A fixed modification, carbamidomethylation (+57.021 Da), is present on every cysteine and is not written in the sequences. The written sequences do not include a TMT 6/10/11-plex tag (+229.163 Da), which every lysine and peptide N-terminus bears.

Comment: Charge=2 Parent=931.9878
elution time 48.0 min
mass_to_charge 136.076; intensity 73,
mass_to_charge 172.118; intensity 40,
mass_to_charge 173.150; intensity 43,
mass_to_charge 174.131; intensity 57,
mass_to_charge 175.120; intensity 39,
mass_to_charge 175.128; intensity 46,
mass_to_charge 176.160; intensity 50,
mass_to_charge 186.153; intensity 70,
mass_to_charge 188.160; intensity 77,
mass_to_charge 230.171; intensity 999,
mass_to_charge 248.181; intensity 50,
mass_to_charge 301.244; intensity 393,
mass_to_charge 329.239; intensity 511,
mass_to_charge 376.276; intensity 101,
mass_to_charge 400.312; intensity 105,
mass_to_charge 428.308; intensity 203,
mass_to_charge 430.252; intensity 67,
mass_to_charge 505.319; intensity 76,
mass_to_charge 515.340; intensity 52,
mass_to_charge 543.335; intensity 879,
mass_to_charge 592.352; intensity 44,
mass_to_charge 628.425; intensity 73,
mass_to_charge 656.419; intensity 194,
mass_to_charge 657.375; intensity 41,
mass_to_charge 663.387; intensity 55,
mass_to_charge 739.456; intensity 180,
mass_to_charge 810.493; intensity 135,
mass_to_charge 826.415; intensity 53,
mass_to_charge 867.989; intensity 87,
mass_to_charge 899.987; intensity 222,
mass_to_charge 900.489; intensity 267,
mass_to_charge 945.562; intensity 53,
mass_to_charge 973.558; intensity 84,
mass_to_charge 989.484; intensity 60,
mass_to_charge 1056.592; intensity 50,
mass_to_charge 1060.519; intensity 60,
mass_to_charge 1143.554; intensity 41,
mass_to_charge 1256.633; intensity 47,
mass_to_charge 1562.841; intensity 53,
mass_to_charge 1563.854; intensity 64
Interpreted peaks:
immonium Y 136.076
intact tag 230.171
a1 301.244
b1 329.239
a2 400.312
b2 428.308
y2 505.319
a3 515.340
b3 543.335
y3 592.352
a4 628.425
b4 656.419
y4 663.387
b5-CH4SO 739.456
b6-CH4SO 810.493
y5 826.415
parent-CH4SO++ 899.987
parent-CH4SO++ 13C 900.489
b7-CH4SO 973.558
y6 989.484
y7 1060.519
y8-CH4SO 1143.554
y9-CH4SO 1256.633
Suggested sequence: VVDLM[Oxidation]AYM[Dioxidation]ASKE (probable)
Modified residues: oxidation on M5 and dioxidation on M8; Share of listed intensity explained: 83%; Cleavages seen: 10 of 11; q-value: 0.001

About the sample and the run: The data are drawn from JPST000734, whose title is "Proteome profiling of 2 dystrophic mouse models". The sample was prepared from Mus musculus. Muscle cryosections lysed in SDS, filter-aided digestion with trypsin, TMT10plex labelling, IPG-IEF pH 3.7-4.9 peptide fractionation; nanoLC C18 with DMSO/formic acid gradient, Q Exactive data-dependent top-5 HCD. Conditions of this sample: strain: C57BL/6 background; material: tibialis anterior muscle; health: mixed: healthy and Duchenne muscular dystrophy models; multiplexed genotypes: wild type, mdx, mdx52 (3 mice each); fraction: IEF fraction 45. For digestion, trypsin was used. Mass spectrometer Q Exactive, fragmentation HCD.